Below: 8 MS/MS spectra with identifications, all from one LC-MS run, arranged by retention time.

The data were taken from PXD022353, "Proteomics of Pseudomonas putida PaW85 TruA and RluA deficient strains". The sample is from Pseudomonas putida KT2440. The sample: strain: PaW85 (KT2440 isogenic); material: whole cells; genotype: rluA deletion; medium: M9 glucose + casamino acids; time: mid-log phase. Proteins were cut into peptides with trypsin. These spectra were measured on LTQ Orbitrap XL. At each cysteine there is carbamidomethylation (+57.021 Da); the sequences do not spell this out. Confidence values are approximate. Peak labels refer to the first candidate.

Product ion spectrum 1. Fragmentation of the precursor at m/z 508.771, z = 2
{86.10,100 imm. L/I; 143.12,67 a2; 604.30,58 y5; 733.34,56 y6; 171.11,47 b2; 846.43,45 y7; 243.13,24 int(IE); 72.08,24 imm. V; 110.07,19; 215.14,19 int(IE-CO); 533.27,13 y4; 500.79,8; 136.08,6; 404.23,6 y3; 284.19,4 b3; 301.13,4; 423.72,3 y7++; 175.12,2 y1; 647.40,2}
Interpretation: AVIEAETQR - 99%
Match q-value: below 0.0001; Precursor neutral mass: 1015.527 Da

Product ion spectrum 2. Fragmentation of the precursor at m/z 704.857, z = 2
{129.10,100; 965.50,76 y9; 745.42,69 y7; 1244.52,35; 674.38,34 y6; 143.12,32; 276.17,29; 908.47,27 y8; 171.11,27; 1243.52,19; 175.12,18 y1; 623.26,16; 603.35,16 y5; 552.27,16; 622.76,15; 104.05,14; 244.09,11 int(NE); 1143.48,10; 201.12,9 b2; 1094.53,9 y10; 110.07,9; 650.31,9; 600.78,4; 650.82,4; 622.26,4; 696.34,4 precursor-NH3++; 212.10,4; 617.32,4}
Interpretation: LSNEGYAASVLER - 99%
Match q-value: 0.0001; Precursor neutral mass: 1407.699 Da

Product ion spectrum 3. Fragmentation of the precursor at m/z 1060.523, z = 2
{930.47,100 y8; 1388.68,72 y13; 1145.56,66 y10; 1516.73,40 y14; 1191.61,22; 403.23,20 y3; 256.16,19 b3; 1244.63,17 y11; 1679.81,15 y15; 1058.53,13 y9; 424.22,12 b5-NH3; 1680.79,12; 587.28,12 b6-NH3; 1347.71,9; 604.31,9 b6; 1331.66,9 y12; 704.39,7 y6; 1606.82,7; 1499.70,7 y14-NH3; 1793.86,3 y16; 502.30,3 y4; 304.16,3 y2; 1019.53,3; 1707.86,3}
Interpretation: AAIANYQGSVSQPEMAVVER - 99%
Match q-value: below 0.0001; Precursor neutral mass: 2119.031 Da

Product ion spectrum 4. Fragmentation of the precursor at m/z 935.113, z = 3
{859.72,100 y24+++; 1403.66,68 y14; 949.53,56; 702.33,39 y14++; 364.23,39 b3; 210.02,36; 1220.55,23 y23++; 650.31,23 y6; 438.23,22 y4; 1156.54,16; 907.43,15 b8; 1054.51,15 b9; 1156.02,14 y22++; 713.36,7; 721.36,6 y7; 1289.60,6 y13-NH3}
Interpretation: ILHEDLDAFMSKPQSNAGQAPDGYAK - 90%
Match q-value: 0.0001; Precursor neutral mass: 2802.317 Da

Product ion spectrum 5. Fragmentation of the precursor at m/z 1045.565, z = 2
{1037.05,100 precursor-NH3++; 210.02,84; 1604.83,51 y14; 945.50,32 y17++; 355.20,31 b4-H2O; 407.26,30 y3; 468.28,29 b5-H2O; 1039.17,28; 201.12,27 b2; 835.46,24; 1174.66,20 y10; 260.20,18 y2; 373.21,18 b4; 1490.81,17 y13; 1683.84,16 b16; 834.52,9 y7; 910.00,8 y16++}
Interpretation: SLATLNSTQQPDRTGLFLK - 99%
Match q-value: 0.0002; Precursor neutral mass: 2089.115 Da

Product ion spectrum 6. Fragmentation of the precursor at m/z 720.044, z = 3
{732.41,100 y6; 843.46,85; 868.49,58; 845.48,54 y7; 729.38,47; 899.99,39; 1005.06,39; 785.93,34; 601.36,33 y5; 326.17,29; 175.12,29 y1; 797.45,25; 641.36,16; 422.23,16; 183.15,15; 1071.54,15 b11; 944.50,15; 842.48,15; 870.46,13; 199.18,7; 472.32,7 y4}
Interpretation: KLLTAGDEDGANQLMEIALR - 90%
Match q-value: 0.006; Precursor neutral mass: 2157.110 Da

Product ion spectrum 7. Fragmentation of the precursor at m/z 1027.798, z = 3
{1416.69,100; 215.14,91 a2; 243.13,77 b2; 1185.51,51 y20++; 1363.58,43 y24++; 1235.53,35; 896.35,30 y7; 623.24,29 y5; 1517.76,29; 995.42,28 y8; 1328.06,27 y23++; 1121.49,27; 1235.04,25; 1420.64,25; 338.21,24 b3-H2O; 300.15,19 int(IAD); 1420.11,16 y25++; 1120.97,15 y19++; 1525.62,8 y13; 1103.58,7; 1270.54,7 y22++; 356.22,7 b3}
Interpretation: EIIADAVEYMVNAHCADAIVCISNCDK - 90%
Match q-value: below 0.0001; Precursor neutral mass: 3080.372 Da

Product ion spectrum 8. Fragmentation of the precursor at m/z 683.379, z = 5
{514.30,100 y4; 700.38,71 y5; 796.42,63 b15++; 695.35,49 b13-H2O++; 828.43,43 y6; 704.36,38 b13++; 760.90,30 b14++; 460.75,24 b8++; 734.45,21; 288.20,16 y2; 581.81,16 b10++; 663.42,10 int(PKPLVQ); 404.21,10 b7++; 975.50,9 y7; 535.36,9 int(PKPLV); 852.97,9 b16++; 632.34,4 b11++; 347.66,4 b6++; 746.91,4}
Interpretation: RGDLDHILIETSGLALPKPLVQAFQWPEIR - 90%
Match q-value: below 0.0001; Precursor neutral mass: 3411.859 Da